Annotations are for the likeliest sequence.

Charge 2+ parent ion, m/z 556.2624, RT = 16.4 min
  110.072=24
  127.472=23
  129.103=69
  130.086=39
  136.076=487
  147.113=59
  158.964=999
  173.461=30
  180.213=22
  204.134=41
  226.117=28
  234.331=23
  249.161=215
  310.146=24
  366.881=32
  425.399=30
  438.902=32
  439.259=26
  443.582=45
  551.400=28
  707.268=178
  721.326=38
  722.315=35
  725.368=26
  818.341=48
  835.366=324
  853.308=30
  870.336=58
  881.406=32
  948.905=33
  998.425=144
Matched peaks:
* 147.113 = y1 +K
* 204.134 = y2 +G
* 721.326 = y7
* 835.366 = y8 +N
* 998.425 = y9 +Y
* 129.103 = y1-H2O
* 130.086 = y1-NH3
* 818.341 = y8-NH3
* 249.161 = a2
* 110.072 = imm(H)
* 136.076 = imm(Y)
Putative IDs:
1) LYNGHTAEGK with a sodium ion in place of a proton (+21.982 Da) (unlocalised) (confidence 0.90)
Source protein: Peptidase Do (HMPREF9195_00535, A0AA87NSB3)
Location: 157-166

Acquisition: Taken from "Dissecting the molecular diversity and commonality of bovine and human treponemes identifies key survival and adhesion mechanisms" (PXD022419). Protein cleavage by trypsin. Run on Q Exactive.